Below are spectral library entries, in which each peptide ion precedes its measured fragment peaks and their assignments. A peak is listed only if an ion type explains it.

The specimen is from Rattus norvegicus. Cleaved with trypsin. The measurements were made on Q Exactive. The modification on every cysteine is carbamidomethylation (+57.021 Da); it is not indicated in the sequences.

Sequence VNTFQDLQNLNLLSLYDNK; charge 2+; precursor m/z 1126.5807
120.080: 60 <imm. F>
129.103: 33 <y(1)-H2O>
136.075: 35 <imm. Y>
147.113: 38 <y(1)>
173.128: 26 <LS-CO internal>
201.123: 33 <LS internal>
214.119: 35 <b(2)>
216.097: 35 <NT internal>
228.133: 13 <NL internal>
244.092: 24 <QD internal>
261.157: 48 <y(2)>
297.157: 42 <b(3)-H2O>
315.168: 42 <b(3)>
376.184: 55 <y(3)>
391.160: 26 <FQD internal>
444.218: 13 <b(4)-H2O>
539.242: 72 <y(4)>
652.327: 25 <y(5)>
739.359: 100 <y(6)>
852.431: 33 <y(7)>
965.540: 33 <y(8)>
1079.569: 39 <y(9)>
1192.671: 27 <y(10)>
1306.689: 27 <y(11)>
1547.824: 12 <y(13)>
Certainty: 99%

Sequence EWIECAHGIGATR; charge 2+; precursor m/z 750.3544
175.118: 33 <y(1)>
242.149: 49 <IGA internal>
288.133: 65 <a(2)>
298.120: 51 <b(2)-H2O>
316.130: 80 <b(2)>
404.224: 46 <y(4)>
411.199: 18 <b(3)-H2O>
429.212: 14 <b(3)>
471.732: 15 <y(9)^2>
536.259: 17 <y(10)^2>
574.330: 100 <y(6)>
592.795: 25 <y(11)^2>
711.388: 76 <y(7)>
741.355: 25 <parent-H2O^2>
782.418: 52 <y(8)>
942.466: 78 <y(9)>
1053.494: 14 <y(10)-H2O>
1071.490: 99 <y(10)>
1184.568: 48 <y(11)>
Certainty: 99%

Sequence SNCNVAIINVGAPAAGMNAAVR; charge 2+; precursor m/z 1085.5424
133.042: 11 <imm. C(cam)>
175.118: 31 <y(1)>
275.079: 29 <NC internal>
362.110: 15 <b(3)>
374.150: 21 <CNV internal>
445.186: 12 <CNVA internal>
476.157: 18 <b(4)>
558.204: 23 <b(5)-NH3>
575.223: 46 <b(5)>
629.233: 29 <b(6)-NH3>
646.251: 34 <b(6)>
718.360: 13 <y(7)>
742.323: 20 <b(7)-NH3>
759.341: 22 <b(7)>
789.411: 11 <y(8)>
957.480: 100 <y(10)>
1028.518: 22 <y(11)>
1184.621: 35 <y(13)>
1298.659: 96 <y(14)>
1411.754: 79 <y(15)>
1595.892: 43 <y(17)>
Certainty: 99%

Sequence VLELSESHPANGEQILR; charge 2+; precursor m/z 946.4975
175.118: 23 <y(1)>
185.165: 14 <a(2)>
186.088: 7 <AN internal>
201.122: 6 <LS internal>
213.159: 19 <b(2)>
215.139: 4 <LE-CO internal>
243.135: 8 <LE internal>
342.202: 18 <b(3)>
455.291: 5 <b(4)>
529.344: 4 <y(4)>
611.325: 4 <y(11)^2>
867.452: 9 <a(8)>
877.443: 7 <b(8)-H2O>
895.449: 11 <b(8)>
900.482: 6 <y(8)>
937.474: 5 <parent-H2O^2>
997.534: 100 <y(9)>
1134.582: 14 <y(10)>
1221.633: 15 <y(11)>
1350.696: 5 <y(12)>
1437.720: 13 <y(13)>
Certainty: 99%